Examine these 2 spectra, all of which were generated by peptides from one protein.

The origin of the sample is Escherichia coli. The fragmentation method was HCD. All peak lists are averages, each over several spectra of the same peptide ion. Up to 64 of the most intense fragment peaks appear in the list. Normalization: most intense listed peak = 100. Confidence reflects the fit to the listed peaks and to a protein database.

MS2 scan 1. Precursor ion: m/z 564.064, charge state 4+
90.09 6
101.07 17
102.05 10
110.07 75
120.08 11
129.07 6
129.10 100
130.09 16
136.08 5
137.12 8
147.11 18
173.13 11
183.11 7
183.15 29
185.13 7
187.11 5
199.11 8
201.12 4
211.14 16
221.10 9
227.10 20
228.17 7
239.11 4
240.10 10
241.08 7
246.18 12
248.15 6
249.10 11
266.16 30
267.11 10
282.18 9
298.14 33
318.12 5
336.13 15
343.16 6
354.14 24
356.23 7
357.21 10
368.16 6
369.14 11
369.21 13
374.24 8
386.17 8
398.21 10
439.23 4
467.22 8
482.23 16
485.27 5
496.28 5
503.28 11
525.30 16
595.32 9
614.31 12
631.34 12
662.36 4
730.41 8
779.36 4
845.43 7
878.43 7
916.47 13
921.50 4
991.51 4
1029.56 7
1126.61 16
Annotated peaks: {"147.11": "y1 +K", "246.18": "y2 +V", "374.24": "y3 +Q", "503.28": "y4 +E", "631.34": "y5 +Q", "730.41": "y6 +V", "845.43": "y7 +D", "916.47": "y8 +A", "1029.56": "y9 +L", "1126.61": "y10 +P", "201.12": "b2 +IS", "467.22": "b4 +EH", "595.32": "b5 +K", "991.51": "b9", "129.10": "y1-H2O", "130.09": "y1-NH3", "228.17": "y2-H2O", "356.23": "y3-H2O", "357.21": "y3-NH3", "485.27": "y4-H2O", "614.31": "y5-NH3", "183.11": "b2-H2O", "173.13": "a2", "439.23": "a4", "282.18": "internal PLA", "298.14": "internal PEA", "336.13": "internal SEH-H2O", "343.16": "internal DVQ", "354.14": "internal SEH", "368.16": "internal QEQ-H2O", "386.17": "internal QEQ", "482.23": "internal SEHK", "496.28": "internal PLADV", "101.07": "Q immonium", "102.05": "E immonium", "110.07": "H immonium"}
Possible peptides:
1) ISEHKPEAVK[Label:13C(6)15N(2)]PLADVQEQVK, probability 99%

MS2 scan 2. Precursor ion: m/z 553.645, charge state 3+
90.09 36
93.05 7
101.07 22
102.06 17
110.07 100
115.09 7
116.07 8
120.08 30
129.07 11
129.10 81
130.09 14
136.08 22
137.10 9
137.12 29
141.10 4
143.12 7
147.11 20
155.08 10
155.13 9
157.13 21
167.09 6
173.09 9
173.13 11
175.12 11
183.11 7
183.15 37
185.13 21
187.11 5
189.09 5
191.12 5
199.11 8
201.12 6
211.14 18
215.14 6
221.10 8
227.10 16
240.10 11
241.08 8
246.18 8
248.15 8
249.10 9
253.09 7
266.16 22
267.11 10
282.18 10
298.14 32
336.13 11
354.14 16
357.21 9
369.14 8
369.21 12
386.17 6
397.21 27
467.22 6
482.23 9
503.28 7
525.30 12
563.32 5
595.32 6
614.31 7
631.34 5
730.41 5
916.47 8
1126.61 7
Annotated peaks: {"147.11": "y1 +K", "246.18": "y2 +V", "503.28": "y4 +EQ", "631.34": "y5 +Q", "730.41": "y6 +V", "916.47": "y8 +AD", "1126.61": "y10 +PL", "227.10": "b2 +PE", "298.14": "b3 +A", "397.21": "b4 +V", "129.10": "y1-H2O", "130.09": "y1-NH3", "357.21": "y3-NH3", "614.31": "y5-NH3", "199.11": "a2", "369.21": "a4", "101.07": "Q immonium", "102.06": "E immonium"}
Possible peptides:
1) PEAVK[Label:13C(6)15N(2)]PLADVQEQVK, probability 99%

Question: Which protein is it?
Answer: Periplasmic chaperone PpiD (ppiD, P0ADY1).

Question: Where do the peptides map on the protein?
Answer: ISEHKPEAVKPLADVQEQVK (468-487), PEAVKPLADVQEQVK (473-487).

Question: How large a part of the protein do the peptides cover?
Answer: 20 of 623 residues, which is 3%.